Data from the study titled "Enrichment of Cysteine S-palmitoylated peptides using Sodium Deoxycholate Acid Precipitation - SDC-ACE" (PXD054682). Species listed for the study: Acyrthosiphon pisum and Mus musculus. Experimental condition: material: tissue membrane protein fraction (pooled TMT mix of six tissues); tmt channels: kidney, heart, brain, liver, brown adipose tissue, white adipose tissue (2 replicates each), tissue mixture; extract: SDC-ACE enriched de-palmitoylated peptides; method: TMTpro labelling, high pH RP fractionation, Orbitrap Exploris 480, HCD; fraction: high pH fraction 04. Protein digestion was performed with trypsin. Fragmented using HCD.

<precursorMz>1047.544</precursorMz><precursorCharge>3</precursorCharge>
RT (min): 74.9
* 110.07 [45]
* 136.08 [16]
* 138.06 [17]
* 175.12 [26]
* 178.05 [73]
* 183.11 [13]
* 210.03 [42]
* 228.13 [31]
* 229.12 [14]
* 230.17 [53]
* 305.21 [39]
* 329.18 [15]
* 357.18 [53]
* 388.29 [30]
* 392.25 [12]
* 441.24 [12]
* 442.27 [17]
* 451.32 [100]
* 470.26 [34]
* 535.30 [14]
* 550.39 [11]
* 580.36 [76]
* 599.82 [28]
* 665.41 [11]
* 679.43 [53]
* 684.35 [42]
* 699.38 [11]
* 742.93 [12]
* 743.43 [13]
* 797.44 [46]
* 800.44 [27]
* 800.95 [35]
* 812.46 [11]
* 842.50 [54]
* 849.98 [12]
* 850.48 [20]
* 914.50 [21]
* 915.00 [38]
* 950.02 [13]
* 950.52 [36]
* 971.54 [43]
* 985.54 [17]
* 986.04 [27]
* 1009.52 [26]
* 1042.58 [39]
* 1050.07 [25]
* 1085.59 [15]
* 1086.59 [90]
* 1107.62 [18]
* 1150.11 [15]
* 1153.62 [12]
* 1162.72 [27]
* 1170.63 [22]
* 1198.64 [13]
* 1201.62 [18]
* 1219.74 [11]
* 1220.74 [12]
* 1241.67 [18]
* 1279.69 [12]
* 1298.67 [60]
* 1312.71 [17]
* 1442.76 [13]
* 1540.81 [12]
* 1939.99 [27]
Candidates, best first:
- (tmtpro)-HEQLSVAEITNAC(cam)FEPANQM(ox)VK(tmtpro) (85%)
Elemental formula: C123[13C]14H220N32[15N]4O43S2
Calculated monoisotopic mass: 3139.5928 Da
Matched intensity: 17%
Cleavages seen: 7 of 21
Observed mass: 3139.610 Da
Peptide ends: one end was not made by the enzyme
Order not fixed by the main ion series: H1-Q3, S5-A7, I9-E15, P16-M20
Peak identities: 451.32 [y1], 110.07 [imm H], 305.21 [tag ion], 599.82 [b8^2], 1107.62 [y7], 535.30 [b7^2], 1198.64 [b8], 441.24 [b5-H2O^2], 699.38 [b3], 550.39 [y2], 812.46 [b4]